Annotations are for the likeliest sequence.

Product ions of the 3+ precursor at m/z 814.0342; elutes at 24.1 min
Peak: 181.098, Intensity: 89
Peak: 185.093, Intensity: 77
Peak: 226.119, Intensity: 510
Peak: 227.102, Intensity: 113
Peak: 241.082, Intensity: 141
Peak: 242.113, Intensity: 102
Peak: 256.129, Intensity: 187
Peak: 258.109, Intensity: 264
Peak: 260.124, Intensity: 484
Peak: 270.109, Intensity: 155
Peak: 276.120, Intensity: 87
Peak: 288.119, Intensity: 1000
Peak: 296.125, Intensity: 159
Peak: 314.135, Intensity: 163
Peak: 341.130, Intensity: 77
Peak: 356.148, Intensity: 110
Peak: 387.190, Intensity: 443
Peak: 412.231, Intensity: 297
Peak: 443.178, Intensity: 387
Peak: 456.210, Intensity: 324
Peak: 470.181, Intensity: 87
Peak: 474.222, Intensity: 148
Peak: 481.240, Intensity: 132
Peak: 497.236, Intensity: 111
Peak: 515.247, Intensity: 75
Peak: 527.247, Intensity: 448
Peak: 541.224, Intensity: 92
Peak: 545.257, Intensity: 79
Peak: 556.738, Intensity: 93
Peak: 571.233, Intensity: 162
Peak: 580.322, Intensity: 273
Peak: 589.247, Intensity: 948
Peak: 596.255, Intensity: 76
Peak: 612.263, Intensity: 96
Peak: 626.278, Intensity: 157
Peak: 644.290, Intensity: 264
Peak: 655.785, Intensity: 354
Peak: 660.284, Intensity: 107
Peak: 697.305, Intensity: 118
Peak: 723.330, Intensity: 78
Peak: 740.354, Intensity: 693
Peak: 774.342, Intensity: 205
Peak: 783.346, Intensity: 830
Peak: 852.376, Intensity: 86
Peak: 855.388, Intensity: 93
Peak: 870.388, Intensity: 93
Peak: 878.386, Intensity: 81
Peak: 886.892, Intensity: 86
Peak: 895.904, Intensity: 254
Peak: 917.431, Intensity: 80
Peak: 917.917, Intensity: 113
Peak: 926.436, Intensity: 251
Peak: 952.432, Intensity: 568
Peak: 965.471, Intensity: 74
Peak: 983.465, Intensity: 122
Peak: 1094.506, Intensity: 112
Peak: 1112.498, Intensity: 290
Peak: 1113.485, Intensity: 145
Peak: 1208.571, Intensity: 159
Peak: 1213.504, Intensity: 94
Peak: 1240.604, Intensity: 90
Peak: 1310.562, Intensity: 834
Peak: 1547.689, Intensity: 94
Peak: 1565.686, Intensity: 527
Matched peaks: 276.12 = y2 +EQ; 589.25 = y5 +PSE; 660.28 = y6 +A; 258.11 = b3 +EGA; 515.25 = b5 +KE; 644.29 = b6 +E; 870.39 = b8 +PE; 983.47 = b9 +L; 1112.50 = b10 +E; 1240.60 = b11 +K; 855.39 = b15++; 926.44 = b17++ +AA; 571.23 = y5-H2O; 185.09 = b4-NH3++; 497.24 = b5-H2O; 626.28 = b6-H2O; 314.14 = b6-NH3++; 723.33 = b7-H2O; 852.38 = b8-H2O; 965.47 = b9-H2O; 1094.51 = b10-H2O; 917.43 = b17-H2O++; 917.92 = b17-NH3++; 256.13 = int. APS; 356.15 = int. EEP; 387.19 = int. KEE; 443.18 = int. PSEE; 541.22 = int. PEENA; 612.26 = int. PEENAA
Leading candidate: EGAKEEPELEKPEENAAPSEEQ
P(correct): 0.99
Elemental formula: C101H158N26O44; Calculated monoisotopic mass: 2439.0925 Da; Bonds covered: 11 of 21; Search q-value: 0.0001; Neutral mass: 2439.081 Da; Residues whose order the peaks leave open: E1-A3, K4-E5, P7-E8, P12-N15, P18-E20, E21-Q22

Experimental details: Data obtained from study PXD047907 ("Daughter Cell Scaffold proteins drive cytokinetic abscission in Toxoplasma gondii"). In terms of species, the sample is from Toxoplasma gondii GT1. Digested with trypsin. Instrument: Q Exactive.